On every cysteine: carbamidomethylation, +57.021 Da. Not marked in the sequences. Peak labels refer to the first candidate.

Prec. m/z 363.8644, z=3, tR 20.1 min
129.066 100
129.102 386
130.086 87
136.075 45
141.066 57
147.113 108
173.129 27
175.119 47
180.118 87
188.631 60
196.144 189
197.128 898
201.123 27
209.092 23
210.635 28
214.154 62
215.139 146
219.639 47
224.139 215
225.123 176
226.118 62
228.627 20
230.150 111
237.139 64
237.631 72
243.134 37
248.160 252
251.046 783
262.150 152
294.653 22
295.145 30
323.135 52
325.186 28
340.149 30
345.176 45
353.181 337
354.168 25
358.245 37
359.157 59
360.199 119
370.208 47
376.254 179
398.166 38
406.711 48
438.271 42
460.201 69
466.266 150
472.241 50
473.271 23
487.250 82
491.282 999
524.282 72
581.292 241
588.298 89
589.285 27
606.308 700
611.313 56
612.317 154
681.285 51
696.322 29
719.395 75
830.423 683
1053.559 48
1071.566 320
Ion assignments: y1 at 147.11; y2 at 248.16; y3 at 376.25; y3++ at 188.63; y4 at 491.28; y5 at 606.31; y6 at 719.40; y6++ at 360.20; b8++ at 472.24; y1-H2O at 129.10; y1-NH3 at 130.09; y2-H2O at 230.15; y3-H2O at 358.25; y3-NH3++ at 180.12; y4-H2O at 473.27; y4-H2O++ at 237.14; y4-NH3++ at 237.63; y5-H2O at 588.30; y5-NH3 at 589.29; y5-H2O++ at 294.65; y5-NH3++ at 295.15; y7-H2O at 830.42; b2-H2O at 224.14; b2-NH3 at 225.12; b3-H2O at 353.18; b3-NH3 at 354.17; b4-H2O at 466.27; b5-H2O at 581.29; b6-H2O at 696.32; a2 at 214.15; internal LE-CO at 215.14; internal LE at 243.13; internal DKT at 345.18; internal DDK at 359.16; internal DDKT at 460.20
Interpretation: QLEIDDKTK
Confidence in the match: confident, 99%
Other possibilities: nothing close
Modified residues: none
Elemental formula: C46H80N12O18
Calculated mass: 1088.5714 Da
Bond coverage: 6 of 8
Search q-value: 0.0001
Protein: Signal peptide peptidase (PF3D7_1457000, Q8IKQ9)
Protein's organism: Plasmodium falciparum
Precursor neutral mass: 1088.571 Da
Stretches of unproven order: Q1-E3

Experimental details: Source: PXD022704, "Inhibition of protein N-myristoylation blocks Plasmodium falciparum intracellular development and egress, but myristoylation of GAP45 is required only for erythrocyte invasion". Sampled organism(s): Plasmodium falciparum 3D7. Sample conditions: strain: 3D7; material: schizont-stage parasites (saponin-lysed infected erythrocytes); treatment: vehicle (DMSO); time: 11 hours labelling, 34 to 45 hours post-invasion; medium: RPMI 1640 with Albumax II; extract: YnMyr-labelled proteins, neutravidin enriched. Cleaved with trypsin. Run on Q Exactive.